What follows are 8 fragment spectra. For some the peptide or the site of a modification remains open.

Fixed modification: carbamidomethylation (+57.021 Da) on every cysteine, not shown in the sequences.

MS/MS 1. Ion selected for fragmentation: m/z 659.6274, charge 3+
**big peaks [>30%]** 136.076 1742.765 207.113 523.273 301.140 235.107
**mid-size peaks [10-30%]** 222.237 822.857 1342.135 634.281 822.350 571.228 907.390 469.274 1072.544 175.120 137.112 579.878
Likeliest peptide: YAVYDFQYSLASGEGER with a sodium ion in place of a proton (+21.982 Da); the site is not settled - 40%
Labelled peaks: 136.076 is immonium Y, 175.120 is y(1), 207.113 is a(2), 235.107 is b(2), 634.281 is y(6), 822.350 is y(14)(2+), 822.857 is y(14)(2+) M+1, 1742.765 is y(15)

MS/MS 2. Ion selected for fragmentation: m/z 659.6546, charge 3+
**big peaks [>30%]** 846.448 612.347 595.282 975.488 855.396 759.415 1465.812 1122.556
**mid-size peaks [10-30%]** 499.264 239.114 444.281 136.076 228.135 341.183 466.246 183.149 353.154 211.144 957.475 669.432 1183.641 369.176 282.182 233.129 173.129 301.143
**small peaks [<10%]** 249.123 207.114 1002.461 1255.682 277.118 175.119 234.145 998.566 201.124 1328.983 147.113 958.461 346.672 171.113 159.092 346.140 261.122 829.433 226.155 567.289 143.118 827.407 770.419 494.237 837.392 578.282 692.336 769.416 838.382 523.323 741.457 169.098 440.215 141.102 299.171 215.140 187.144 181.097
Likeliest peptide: THNLEPYFESFINN[Ammonia-loss]LR - 35% or THNLEPYFESFIN[Ammonia-loss]NLR - 35%
The peaks do not settle the modification site.
Labelled peaks, taking the likeliest candidate: 136.076 is immonium Y, 175.119 is y(1), 228.135 is int NL, 233.129 is int PY-CO, 239.114 is b(2), 249.123 is int FE-CO, 261.122 is int PY, 277.118 is int FE, 346.672 is b(6)(2+), 353.154 is b(3), 466.246 is b(4), 494.237 is int HNLE, 499.264 is y(4), 567.289 is a(5), 595.282 is b(5), 612.347 is y(5), 692.336 is b(6), 759.415 is y(6), 827.407 is a(7), 837.392 is b(7)-H2O, 838.382 is b(7)-NH3, 846.448 is y(7), 855.396 is b(7), 957.475 is y(8)-H2O, 958.461 is y(8)-NH3, 975.488 is y(8), 1002.461 is b(8), 1122.556 is y(9)

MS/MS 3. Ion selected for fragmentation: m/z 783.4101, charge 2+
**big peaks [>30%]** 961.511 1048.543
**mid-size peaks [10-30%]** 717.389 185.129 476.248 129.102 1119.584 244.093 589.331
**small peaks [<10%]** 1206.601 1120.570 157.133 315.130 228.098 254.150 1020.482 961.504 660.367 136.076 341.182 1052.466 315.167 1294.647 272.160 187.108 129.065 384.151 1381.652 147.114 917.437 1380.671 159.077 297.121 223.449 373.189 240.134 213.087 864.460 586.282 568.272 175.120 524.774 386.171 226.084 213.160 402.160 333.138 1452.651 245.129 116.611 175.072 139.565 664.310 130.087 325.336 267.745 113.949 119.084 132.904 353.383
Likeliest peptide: LASSSASPFGALGGSGAK via the M+1 peak - 90%
Mods: none
Elemental formula: C67H109N19O24
Labelled peaks: 129.065 is int GA, 129.102 is y(1)-H2O, 130.087 is y(1)-NH3, 147.114 is y(1), 157.133 is a(2), 159.077 is int AS, 175.072 is int SS, 185.129 is b(2), 245.129 is int PF, 254.150 is b(3)-H2O, 272.160 is b(3), 315.167 is int LGGS, 333.138 is int ASSS, 341.182 is b(4)-H2O, 373.189 is int PFGA, 476.248 is y(6), 524.774 is y(12)(2+), 586.282 is b(7)-H2O, 589.331 is y(7), 660.367 is y(8), 717.389 is y(9), 864.460 is y(10), 961.511 is y(11), 1048.543 is y(12), 1119.584 is y(13), 1206.601 is y(14), 1380.671 is y(16)

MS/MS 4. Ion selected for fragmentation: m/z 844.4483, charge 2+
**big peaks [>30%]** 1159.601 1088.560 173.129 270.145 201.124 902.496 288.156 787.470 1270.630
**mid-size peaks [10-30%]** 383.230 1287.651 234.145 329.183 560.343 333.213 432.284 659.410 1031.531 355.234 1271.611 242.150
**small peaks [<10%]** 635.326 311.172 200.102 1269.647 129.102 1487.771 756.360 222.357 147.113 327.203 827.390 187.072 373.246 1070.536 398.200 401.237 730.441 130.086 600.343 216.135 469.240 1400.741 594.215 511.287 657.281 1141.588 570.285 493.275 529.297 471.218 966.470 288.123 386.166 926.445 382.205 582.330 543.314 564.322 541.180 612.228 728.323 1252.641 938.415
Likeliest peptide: SISIQAGEN[Deamidated]GAVQVVSK - 99%
Mods: deamidation on N9
Elemental formula: C71H122N20O27
Labelled peaks: 129.102 is y(1)-H2O, 130.086 is y(1)-NH3, 147.113 is y(1), 173.129 is a(2), 187.072 is int GE, 200.102 is int QA, 201.124 is b(2), 216.135 is y(2)-H2O, 234.145 is y(2), 242.150 is int IQ, 270.145 is b(3)-H2O, 288.156 is b(3), 311.172 is int SIQ-H2O, 327.203 is int VQV, 329.183 is int SIQ, 333.213 is y(3), 373.246 is a(4), 383.230 is b(4)-H2O, 386.166 is int QAGE, 401.237 is b(4), 432.284 is y(4), 511.287 is b(5)-H2O, 529.297 is b(5), 543.314 is y(5)-NH3, 560.343 is y(5), 582.330 is b(6)-H2O, 600.343 is b(6), 635.326 is y(13)-H2O(2+), 659.410 is y(6), 730.441 is y(7), 787.470 is y(8), 902.496 is y(9), 1031.531 is y(10), 1070.536 is y(11)-H2O, 1088.560 is y(11), 1141.588 is y(12)-H2O, 1159.601 is y(12), 1269.647 is y(13)-H2O, 1270.630 is y(13)-NH3, 1287.651 is y(13), 1400.741 is y(14), 1487.771 is y(15)

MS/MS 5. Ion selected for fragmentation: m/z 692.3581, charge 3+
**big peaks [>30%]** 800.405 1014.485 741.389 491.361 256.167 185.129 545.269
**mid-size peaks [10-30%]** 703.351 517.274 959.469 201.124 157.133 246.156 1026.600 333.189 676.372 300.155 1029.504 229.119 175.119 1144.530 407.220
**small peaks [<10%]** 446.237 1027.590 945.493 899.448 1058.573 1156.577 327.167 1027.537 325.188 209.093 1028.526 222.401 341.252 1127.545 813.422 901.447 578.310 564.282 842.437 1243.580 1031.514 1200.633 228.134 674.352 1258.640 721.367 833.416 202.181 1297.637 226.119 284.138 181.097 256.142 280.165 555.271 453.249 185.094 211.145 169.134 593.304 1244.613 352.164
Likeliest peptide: QPVQQLHVDQTPWAAEAR via the M+1 peak - 99%
Mods: none
Elemental formula: C91H140N28O28
Labelled peaks: 175.119 is y(1), 209.093 is b(2)-NH3, 226.119 is b(2), 246.156 is y(2), 325.188 is b(3), 327.167 is int QTP, 352.164 is int HVD, 407.220 is b(7)-H2O(2+), 446.237 is y(4), 453.249 is b(4), 517.274 is y(5), 564.282 is b(5)-NH3, 676.372 is b(6)-H2O, 703.351 is y(6), 800.405 is y(7), 901.447 is y(8), 1027.537 is b(9)-H2O, 1028.526 is b(9)-NH3, 1029.504 is y(9), 1144.530 is y(10), 1156.577 is b(10)-NH3

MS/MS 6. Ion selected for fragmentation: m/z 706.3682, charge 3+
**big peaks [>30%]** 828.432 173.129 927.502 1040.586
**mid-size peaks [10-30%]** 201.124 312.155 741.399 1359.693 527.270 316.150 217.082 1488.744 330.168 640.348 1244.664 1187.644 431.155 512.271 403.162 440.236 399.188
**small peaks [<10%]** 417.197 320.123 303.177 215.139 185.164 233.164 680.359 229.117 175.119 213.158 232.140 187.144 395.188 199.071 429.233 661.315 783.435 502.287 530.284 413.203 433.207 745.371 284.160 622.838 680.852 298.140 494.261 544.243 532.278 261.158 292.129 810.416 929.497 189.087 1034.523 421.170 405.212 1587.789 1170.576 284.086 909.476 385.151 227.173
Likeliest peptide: TVDTLVEN[Deamidated]GFLVSTLSHAGR - 99%
Mods: deamidation on N8
Elemental formula: C92H149N25O32
Labelled peaks: 173.129 is a(2), 175.119 is y(1), 185.164 is int LV-CO, 187.144 is int TL-CO, 189.087 is int ST, 199.071 is int DT-H2O, 201.124 is b(2), 213.158 is int LV, 215.139 is int TL, 217.082 is int DT, 229.117 is int VE, 232.140 is y(2), 233.164 is int FL-CO, 261.158 is int FL, 298.140 is b(3)-H2O, 303.177 is y(3), 312.155 is int DTL-H2O, 316.150 is b(3), 320.123 is int N[Deamidated]GF, 330.168 is int DTL, 399.188 is b(4)-H2O, 417.197 is b(4), 429.233 is int VDTL, 433.207 is int N[Deamidated]GFL, 440.236 is y(4), 502.287 is a(5), 512.271 is b(5)-H2O, 527.270 is y(5), 530.284 is b(5), 622.838 is y(12)(2+), 640.348 is y(6), 680.359 is y(13)(2+), 741.399 is y(7), 810.416 is y(8)-H2O, 828.432 is y(8), 909.476 is y(9)-H2O, 927.502 is y(9), 1040.586 is y(10), 1187.644 is y(11), 1244.664 is y(12), 1359.693 is y(13), 1488.744 is y(14), 1587.789 is y(15)

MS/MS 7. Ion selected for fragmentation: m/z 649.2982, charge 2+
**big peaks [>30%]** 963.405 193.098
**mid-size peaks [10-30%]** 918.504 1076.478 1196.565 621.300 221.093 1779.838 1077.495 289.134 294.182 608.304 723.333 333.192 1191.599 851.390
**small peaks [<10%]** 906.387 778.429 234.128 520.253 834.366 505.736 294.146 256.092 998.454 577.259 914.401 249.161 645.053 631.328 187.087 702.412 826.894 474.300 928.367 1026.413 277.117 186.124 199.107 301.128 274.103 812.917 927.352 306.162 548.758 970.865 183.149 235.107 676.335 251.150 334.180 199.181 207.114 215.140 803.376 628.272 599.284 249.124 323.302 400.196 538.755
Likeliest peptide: GYLGDDVDEWK via the M+1 peak - 90%
Mods: none
Elemental formula: C58H81N13O21
Labelled peaks: 193.098 is a(2), 221.093 is b(2), 333.192 is y(2), 334.180 is b(3), 538.755 is y(9)(2+), 577.259 is y(4), 676.335 is y(5), 906.387 is y(7), 963.405 is y(8), 1076.478 is y(9)

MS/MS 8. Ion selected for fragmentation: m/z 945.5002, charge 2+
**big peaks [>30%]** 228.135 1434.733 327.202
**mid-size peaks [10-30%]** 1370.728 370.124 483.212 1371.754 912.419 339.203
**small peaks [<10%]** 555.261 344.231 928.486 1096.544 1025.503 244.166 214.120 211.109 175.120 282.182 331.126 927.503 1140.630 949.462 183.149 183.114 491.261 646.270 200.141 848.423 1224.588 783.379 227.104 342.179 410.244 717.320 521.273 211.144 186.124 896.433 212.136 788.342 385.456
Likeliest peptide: LNVQPIQAIEEVNM[Oxidation]FK via the M+1 peak - 99%
Mods: oxidation on M14
Elemental formula: C84H137N21O26S
Labelled peaks: 183.149 is int PI-CO, 186.124 is int NV-CO, 200.141 is a(2), 211.109 is b(2)-NH3, 211.144 is int PI, 214.120 is int NV, 228.135 is b(2), 327.202 is b(3), 339.203 is int QPI, 342.179 is int NVQ, 410.244 is int PIQA, 491.261 is y(4)-CH4SO, 555.261 is y(4), 783.379 is y(6), 912.419 is y(7), 1025.503 is y(8), 1096.544 is y(9), 1224.588 is y(10), 1370.728 is y(12)-CH4SO, 1434.733 is y(12)

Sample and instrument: The sample is from Verticillium dahliae JR2. The study characterises the four velvet proteins of the plant-pathogenic fungus Verticillium dahliae (Vel1, Vel2, Vel3, Vos1) in development, secondary metabolism and tomato infection. For the proteomics part, GFP-tagged velvet proteins were affinity-purified from vegetative mycelium with GFP-Trap beads and compared with free GFP and wild-type controls to find interaction partners. The protease here was trypsin. Spectrometer: Q Exactive HF. Multiply charged fragments may be listed at their singly charged m/z, since the data were charge-deconvoluted.